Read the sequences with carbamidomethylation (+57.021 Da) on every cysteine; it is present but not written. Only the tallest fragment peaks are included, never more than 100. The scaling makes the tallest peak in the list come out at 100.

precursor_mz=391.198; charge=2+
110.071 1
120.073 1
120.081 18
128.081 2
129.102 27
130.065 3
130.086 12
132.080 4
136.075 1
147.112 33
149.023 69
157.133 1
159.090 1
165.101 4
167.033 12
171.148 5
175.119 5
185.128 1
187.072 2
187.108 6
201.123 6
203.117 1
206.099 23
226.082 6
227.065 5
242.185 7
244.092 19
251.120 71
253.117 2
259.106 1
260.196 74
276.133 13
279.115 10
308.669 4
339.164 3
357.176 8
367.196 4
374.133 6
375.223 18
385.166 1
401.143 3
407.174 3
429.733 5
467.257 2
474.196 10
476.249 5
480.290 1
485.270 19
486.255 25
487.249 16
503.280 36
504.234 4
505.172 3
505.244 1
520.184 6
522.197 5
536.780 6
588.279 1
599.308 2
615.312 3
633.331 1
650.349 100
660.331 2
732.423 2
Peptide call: MFQDIK (0.99)
Modifications: none; Elemental formula: C35H56N8O10S; Matched intensity: 67%; Bonds covered: 5 of 5; From protein: Cullin-5 (CUL5, Q93034); Protein positions: 496-501; Observed mass: 780.381 Da; Order taken from the database: none
Fragment assignments:
  120.08 F immonium
  129.10 y1-H2O
  130.09 y1-NH3
  147.11 y1
  242.19 y2-H2O
  244.09 internal QD
  251.12 a2
  260.20 y2
  276.13 internal FQ
  279.12 b2
  357.18 internal QDI
  375.22 y3
  407.17 b3
  485.27 y4-H2O
  486.26 y4-NH3
  503.28 y4
  505.17 b4-NH3
  522.20 b4
  650.35 y5

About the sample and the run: Sample organism: Homo sapiens. The protein sample was treated with trypsin for digestion. Tandem mass spectra were obtained by HCD.